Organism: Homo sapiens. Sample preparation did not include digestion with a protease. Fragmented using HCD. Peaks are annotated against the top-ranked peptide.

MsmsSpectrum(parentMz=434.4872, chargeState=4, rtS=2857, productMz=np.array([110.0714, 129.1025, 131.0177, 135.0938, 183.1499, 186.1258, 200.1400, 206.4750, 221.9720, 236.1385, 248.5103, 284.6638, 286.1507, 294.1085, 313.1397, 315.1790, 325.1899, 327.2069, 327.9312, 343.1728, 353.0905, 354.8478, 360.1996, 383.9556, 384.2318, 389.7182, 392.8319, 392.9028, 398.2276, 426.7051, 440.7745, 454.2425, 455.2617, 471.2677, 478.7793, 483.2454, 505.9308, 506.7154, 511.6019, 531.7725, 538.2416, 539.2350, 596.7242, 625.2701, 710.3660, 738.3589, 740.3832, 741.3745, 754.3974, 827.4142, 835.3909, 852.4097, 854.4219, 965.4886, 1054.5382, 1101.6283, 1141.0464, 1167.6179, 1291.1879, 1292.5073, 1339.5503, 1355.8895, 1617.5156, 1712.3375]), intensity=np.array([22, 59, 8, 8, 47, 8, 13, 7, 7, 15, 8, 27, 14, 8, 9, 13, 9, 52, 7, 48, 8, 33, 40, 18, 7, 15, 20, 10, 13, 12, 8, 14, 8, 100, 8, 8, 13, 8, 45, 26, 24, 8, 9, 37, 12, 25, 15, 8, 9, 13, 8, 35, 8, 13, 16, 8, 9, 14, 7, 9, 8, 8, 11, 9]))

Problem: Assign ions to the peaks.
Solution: 1054.5382: y9; 1167.6179: y10; 286.1507: b2; 343.1728: b3; 471.2677: b4; 236.1385: b4^2; 284.6638: b5^2; 398.2276: b7^2; 511.6019: b13^3; 454.2425: b4-17; 389.7182: b7-17^2; 315.1790: a3; 325.1899: int PIN; 110.0714: Imm-H

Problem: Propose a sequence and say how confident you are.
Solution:
1. REGKPINLSHREDLA | very strong, 99%

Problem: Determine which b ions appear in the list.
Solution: b2, b3, b4, b5, b7 and b13.

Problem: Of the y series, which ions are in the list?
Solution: y9 and y10.

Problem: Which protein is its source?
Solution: Transcription factor ETV6 (ETV6, P41212), residues 299 to 313.